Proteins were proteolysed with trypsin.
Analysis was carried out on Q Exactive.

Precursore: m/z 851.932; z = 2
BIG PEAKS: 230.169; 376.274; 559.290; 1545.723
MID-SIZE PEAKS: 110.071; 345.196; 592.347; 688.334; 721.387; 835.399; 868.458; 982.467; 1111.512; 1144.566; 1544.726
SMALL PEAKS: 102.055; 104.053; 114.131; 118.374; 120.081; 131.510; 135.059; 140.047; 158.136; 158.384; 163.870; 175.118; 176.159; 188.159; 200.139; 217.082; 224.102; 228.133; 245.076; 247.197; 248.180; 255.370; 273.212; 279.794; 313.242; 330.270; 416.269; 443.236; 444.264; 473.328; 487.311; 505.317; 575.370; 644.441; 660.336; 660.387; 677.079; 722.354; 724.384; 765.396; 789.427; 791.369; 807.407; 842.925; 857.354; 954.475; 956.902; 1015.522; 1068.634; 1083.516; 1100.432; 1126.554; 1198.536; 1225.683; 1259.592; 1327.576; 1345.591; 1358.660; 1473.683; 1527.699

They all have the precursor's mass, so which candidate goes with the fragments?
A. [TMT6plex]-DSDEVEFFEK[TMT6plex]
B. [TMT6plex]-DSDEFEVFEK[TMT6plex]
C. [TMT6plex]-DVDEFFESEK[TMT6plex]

C
The b and y ions that match come to 6 for A, 6 for B and 18 for C.

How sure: secure
Peak assignments: 102.055 immonium E; 120.081 immonium F; 217.082 ES internal; 230.169 whole tag; 245.076 DE internal; 345.196 b1; 376.274 y1; 416.269 a2; 444.264 b2; 505.317 y2; 559.290 b3; 592.347 y3; 660.336 a4; 688.334 b4; 721.387 y4; 807.407 a5; 835.399 b5; 842.925 prec-H2O++; 868.458 y5; 954.475 a6; 982.467 b6; 1015.522 y6; 1083.516 a7; 1111.512 b7; 1126.554 y7-H2O; 1144.566 y7; 1198.536 b8; 1259.592 y8; 1327.576 b9; 1358.660 y9